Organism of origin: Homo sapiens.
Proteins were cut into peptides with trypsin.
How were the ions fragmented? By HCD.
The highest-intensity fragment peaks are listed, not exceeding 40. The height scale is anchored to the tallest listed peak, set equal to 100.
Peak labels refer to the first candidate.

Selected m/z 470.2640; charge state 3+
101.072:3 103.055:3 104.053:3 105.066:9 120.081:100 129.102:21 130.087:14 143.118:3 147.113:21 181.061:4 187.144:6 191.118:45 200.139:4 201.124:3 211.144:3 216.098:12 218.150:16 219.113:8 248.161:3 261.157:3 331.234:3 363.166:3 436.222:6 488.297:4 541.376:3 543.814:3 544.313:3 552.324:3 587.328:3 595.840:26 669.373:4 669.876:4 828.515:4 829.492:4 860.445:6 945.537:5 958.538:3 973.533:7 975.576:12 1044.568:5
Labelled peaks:
147.113	y1
218.150	y2
331.234	y3
541.376	y5
828.515	y7
975.576	y8
488.297	y8++
552.324	y9++
595.840	y10++
669.373	y11++
219.113	b2
129.102	y1-H2O
130.087	y1-NH3
200.139	y2-H2O
201.124	y2-NH3
543.814	y9-NH3++
587.328	y10-NH3++
191.118	a2
211.144	internal-PL
216.098	internal-SQ
363.166	internal-FSQ
101.072	immonium Q
104.053	immonium M
120.081	immonium F
544.313	y9-NH3++ iso1
669.876	y11++ iso1
Peptide: AFSQFMRPLIAK (99%)
Modifications: none
Chemical formula: C66H105N17O15S
Calculated mass: 1407.7697 Da
Bond coverage: 9 of 11
Source protein: Chromodomain-helicase-DNA-binding protein 3 (CHD3, Q12873)
Position in protein: 164-175
Taxon: Homo sapiens
Observed mass: 1407.770 Da
Order not shown by the fragments: M6-R7, P8-L9